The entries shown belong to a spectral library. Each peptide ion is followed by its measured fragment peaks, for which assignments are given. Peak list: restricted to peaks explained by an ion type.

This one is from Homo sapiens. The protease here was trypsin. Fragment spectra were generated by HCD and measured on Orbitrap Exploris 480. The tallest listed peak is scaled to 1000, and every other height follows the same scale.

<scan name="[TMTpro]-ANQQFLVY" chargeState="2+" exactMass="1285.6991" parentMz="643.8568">
<m_z>120.081 136.076 182.081 185.165 213.159 257.124 281.149 305.214 376.251 490.294 590.355 618.352 718.415 729.384 746.410 865.483 876.453 893.479 1006.565</m_z>
<height>914 62 78 86 35 40 95 136 392 348 28 372 126 49 1000 123 33 456 117</height>
<ann>"imm F" "imm Y" "y1" "internal LV-CO" "internal LV" "internal QQ" "y2" "cleaved tag" "b1" "b2" "a3" "b3" "a4" "b4-NH3" "b4" "a5" "b5-NH3" "b5" "b6"</ann>
</scan>
Estimated confidence: 0.99

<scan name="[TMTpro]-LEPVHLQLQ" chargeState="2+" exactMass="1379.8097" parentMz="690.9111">
<m_z>110.071 147.076 169.133 197.128 223.155 242.149 251.150 260.160 305.214 334.187 370.208 379.208 390.303 418.298 440.763 497.305 547.339 561.334 638.360 644.392 715.466 743.461 834.479 852.523 880.519</m_z>
<height>1000 113 34 50 28 90 81 71 146 30 46 44 39 151 625 202 386 187 42 83 203 926 38 63 120</height>
<ann>"imm H" "y1" "internal PV-CO" "internal PV" "internal HL-CO" "y2-H2O" "internal HL" "y2" "cleaved tag" "internal PVH" "y3-H2O" "internal HLQ" "a1" "b1" "b5++" "b6++" "b2" "b7++" "y5" "b3" "a4" "b4" "y7" "a5" "b5"</ann>
</scan>
Estimated confidence: 0.99

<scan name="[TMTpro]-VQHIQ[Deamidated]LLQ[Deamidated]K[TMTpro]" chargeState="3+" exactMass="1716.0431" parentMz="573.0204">
<m_z>110.071 215.138 243.134 305.214 335.203 391.745 404.283 451.319 456.266 504.350 512.808 532.341 562.349 580.361 669.397 693.446 806.531 935.576</m_z>
<height>1000 63 47 263 606 139 227 495 268 53 61 676 60 156 239 215 64 94</height>
<ann>"imm H" "internal IQ[Deamidated]-CO" "internal IQ[Deamidated]" "cleaved tag" "b3++" "b4++" "b1" "y1" "b5++" "a2" "b6++" "b2" "y2-H2O" "y2" "b3" "y3" "y4" "y5"</ann>
</scan>
Estimated confidence: 0.99